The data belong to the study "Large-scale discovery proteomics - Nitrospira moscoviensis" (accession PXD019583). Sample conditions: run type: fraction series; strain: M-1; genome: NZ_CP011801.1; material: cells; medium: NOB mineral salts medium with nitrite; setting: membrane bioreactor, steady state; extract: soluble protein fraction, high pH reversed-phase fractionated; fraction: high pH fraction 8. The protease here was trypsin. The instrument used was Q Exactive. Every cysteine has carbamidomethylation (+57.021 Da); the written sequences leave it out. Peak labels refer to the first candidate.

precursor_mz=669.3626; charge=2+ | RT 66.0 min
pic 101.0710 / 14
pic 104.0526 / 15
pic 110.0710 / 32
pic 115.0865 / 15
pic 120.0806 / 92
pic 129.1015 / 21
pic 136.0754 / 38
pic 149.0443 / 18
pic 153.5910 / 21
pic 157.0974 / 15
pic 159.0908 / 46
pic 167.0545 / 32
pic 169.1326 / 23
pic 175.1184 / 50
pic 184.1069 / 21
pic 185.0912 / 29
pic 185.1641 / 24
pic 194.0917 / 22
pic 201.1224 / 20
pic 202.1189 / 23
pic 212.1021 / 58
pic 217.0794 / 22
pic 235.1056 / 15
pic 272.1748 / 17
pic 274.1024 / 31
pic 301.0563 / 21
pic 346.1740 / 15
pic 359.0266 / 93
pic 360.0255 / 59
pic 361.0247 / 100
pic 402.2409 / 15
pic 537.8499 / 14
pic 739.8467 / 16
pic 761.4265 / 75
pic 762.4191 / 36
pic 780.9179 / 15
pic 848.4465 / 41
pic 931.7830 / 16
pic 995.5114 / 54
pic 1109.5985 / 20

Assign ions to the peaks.
101.0710 a1
120.0806 imm F
136.0754 imm Y
175.1184 y1
202.1189 a2
212.1021 b2-H2O
402.2409 y3
761.4265 y6
848.4465 y7
995.5114 y8

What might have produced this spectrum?
QTIFSPYVLNR
Probability: 0.99
Could also be: none

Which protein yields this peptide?
TonB-dependent receptor (NITMOv2_1614, A0A0K2GAR6), residues 413 to 423.